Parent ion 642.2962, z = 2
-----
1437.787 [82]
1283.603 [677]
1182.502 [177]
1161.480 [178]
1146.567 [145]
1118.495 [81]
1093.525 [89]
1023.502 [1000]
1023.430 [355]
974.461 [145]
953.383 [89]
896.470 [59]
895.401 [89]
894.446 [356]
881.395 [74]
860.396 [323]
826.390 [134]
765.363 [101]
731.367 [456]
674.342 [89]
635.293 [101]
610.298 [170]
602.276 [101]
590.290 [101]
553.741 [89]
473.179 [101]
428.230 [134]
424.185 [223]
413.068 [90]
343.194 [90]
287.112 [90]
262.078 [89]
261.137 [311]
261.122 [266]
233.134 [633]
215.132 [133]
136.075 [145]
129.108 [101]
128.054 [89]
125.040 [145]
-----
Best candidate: M[+15.9949]IYEGDEVVGR
P(correct): 98%
PTMs: oxidation on M1; Elemental formula: C54H86N14O20S; Monoisotopic mass: 1282.5864 Da; Error: -6.6 ppm; Matched intensity: 30%; Backbone bonds with an ion: 5 of 10; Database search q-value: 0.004; Order not fixed by the main ion series: M1-I2, D6-V8, V9-R11
Interpreted peaks:
immonium Y: 136.08
a2: 233.13
b2: 261.12
b3: 424.19
p-CH4SO++: 610.30
y6: 674.34
y7: 731.37
y8: 860.40
b8: 953.38

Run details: The sample is from Opisthorchis viverrini. The study characterises the proteome of the larger extracellular vesicles (microvesicles pelleting at 15,000 g) released by the liver fluke Opisthorchis viverrini. Vesicles were split into surface-exposed peptides, luminal cargo and membrane-associated proteins, and each fraction was analysed by LC-MS/MS. The protease used was trypsin. Tandem mass spectra were obtained on TripleTOF 6600.